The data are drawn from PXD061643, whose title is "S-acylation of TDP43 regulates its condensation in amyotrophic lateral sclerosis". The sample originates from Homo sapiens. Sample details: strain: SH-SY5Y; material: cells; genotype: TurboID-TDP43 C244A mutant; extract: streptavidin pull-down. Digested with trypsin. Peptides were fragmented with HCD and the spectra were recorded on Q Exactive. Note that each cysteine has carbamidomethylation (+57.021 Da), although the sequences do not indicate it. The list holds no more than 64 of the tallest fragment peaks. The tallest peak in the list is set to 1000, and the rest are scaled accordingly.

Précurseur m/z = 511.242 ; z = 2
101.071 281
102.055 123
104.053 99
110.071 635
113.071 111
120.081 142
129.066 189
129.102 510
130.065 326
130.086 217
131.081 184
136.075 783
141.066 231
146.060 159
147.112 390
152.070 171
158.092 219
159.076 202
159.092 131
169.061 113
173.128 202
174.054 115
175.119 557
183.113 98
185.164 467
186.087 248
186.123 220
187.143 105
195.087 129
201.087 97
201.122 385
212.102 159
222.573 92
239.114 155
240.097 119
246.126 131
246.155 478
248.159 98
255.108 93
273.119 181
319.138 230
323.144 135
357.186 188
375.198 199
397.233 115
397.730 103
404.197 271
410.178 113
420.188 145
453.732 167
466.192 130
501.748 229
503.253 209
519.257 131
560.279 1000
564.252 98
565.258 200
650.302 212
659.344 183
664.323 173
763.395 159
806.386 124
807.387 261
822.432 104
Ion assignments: 319.138 = y2 +HY, 420.188 = y3 +T, 519.257 = y4 +V, 650.302 = y5 +M, 159.076 = b2 +GT, 273.119 = b3 +N, 141.066 = b2-H2O, 255.108 = b3-H2O, 131.081 = a2, 104.053 = imm. M, 110.071 = imm. H, 136.075 = imm. Y
Peptide call: GTNVMVTHY (prob. 0.90)
Mods: none; Formula: C44H68N12O14S; Share of listed intensity explained: 22%; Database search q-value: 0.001; Source protein: Host cell factor 1 (HCFC1, P51610); Protein's organism: Homo sapiens; Cleavage: one end was not made by the enzyme; Residues whose order the peaks leave open: G1-T2, H8-Y9